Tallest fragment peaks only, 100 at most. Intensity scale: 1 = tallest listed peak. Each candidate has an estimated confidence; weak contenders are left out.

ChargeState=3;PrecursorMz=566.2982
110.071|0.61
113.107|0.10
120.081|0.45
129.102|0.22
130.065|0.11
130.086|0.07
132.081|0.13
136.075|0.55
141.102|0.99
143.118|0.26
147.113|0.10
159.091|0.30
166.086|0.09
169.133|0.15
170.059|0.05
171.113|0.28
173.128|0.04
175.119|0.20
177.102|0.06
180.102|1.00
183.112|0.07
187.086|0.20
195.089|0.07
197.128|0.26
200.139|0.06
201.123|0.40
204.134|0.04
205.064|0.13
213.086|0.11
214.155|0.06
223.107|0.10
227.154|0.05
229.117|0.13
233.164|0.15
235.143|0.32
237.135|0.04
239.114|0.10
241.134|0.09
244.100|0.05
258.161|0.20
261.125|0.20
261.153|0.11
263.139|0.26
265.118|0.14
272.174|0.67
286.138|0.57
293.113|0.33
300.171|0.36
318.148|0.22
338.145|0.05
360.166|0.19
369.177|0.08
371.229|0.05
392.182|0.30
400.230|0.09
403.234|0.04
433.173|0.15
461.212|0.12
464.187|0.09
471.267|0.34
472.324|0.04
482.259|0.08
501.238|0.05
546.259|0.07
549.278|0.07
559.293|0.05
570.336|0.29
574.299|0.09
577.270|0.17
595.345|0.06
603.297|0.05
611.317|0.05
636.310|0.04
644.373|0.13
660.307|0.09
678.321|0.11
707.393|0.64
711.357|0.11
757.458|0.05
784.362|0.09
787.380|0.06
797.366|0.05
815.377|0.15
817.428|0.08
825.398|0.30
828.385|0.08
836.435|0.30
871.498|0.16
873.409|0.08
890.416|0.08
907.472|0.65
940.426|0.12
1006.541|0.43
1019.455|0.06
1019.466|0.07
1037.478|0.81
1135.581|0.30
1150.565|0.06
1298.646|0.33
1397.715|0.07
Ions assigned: 272.174 y(2)+; 907.472 y(8)+; 707.393 y(6)+; 110.071 imm(H); 136.075 imm(Y); 1006.541 y(9)+; 300.171 b(2)+; 471.267 y(4)+; 1298.646 y(11)+; 392.182 internal-VYE; 836.435 y(7)+; 159.091 imm(W); 1135.581 y(10)+; 570.336 y(5)+; 175.119 y(1)+; 400.230 y(3)+; 1397.715 y(12)+; 559.293 y(10)-H2O++; 338.145 internal-AEH
Matches:
- IWVYEVAEHVAQPR (confident)
Mods: none | Calculated mass: 1695.8733 Da | Mass error: -0.3 ppm | Bond coverage: 12 of 13 | Precursor neutral mass: 1695.873 Da | Stretches of unproven order: I1-W2

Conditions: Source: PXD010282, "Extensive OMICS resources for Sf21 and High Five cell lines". The study's record names Spodoptera frugiperda and Trichoplusia ni. Sample conditions: strain: Sf21; material: cells; extract: tryptic peptides, high pH reversed-phase prefractionated; method: MaxQuant Andromeda peak list, HCD FTMS. Proteins were subjected to digestion with trypsin. Note that fragments of known charge are reported as if singly charged.